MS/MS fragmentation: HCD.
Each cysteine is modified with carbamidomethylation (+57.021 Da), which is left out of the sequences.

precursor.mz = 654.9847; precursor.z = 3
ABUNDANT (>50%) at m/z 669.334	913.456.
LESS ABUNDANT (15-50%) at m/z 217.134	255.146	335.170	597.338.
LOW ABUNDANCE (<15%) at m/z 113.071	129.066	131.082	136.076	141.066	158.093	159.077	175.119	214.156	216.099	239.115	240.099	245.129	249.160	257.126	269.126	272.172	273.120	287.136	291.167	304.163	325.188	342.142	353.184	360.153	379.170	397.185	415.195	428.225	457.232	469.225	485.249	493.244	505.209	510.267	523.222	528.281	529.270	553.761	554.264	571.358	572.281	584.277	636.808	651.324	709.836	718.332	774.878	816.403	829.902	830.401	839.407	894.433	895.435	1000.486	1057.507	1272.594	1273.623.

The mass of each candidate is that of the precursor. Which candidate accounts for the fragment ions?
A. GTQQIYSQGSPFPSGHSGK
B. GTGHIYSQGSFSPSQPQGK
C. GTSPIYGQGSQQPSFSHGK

A, which is GTQQIYSQGSPFPSGHSGK.

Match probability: 99%
Matched peaks: 291.167 (y3 +SGK), 428.225 (y4 +H), 485.249 (y5 +G), 572.281 (y6 +S), 669.334 (y7 +P), 335.170 (y7 2+), 816.403 (y8 +F), 913.456 (y9 +P), 457.232 (y9 2+), 1000.486 (y10 +S), 1057.507 (y11 +G), 1272.594 (y13 +SQ), 636.808 (y13 2+), 718.332 (y14 2+ +Y), 774.878 (y15 2+ +I), 159.077 (b2 +GT), 287.136 (b3 +Q), 415.195 (b4 +Q), 528.281 (b5 +I), 651.324 (y7-H2O), 584.277 (y12-H2O 2+), 829.902 (y16-H2O 2+), 830.401 (y16-NH3 2+), 141.066 (b2-H2O), 269.126 (b3-H2O), 397.185 (b4-H2O), 510.267 (b5-H2O), 131.082 (a2), 216.099 (SQ internal), 217.134 (PF-CO internal), 245.129 (PF internal), 257.126 (QQ internal), 273.120 (SQG internal), 360.153 (SQGS internal), 136.076 (immonium Y)